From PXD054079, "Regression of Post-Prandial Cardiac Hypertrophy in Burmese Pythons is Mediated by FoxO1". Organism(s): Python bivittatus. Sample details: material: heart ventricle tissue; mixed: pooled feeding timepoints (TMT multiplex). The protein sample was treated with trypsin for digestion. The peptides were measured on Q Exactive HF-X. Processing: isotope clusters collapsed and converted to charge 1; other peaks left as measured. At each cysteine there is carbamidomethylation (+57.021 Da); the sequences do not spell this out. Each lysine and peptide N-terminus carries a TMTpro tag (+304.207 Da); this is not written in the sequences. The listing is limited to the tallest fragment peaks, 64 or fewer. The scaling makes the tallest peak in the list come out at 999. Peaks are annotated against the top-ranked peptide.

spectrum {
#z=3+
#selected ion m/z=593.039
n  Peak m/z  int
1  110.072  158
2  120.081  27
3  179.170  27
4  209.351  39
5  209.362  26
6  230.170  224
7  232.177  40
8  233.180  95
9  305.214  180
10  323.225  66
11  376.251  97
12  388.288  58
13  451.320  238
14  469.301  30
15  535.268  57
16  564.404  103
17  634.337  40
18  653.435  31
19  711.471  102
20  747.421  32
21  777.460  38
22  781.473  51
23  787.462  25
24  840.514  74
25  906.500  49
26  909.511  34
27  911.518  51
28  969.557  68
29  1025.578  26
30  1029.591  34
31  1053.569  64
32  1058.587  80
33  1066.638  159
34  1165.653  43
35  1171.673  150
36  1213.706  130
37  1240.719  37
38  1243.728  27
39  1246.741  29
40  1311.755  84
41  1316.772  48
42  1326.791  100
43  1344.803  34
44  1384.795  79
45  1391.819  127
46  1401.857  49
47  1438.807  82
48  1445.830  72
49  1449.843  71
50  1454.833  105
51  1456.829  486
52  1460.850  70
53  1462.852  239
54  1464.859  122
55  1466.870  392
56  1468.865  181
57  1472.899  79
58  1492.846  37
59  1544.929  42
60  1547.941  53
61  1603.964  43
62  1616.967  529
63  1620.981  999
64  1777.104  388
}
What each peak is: y1 at 451.320, y2 at 564.404, y3 at 711.471, y4 at 840.514, y5 at 969.557, y6 at 1401.857, b1 at 376.251, b3²⁺ at 469.301, b4 at 1066.638, b5 at 1213.706, b6 at 1326.791, parent at 1777.104, imm F at 120.081, intact tag at 305.214
Top candidate: AKEEFLK - 99%
Chemical formula: C64[13C]21H140N12[15N]6O21
Source protein: cAMP-dependent protein kinase catalytic subunit alpha (LOC103052934, A0A9F5N463)
Residues: 10-16
Organism: Python bivittatus
Neutral mass: 1776.095 Da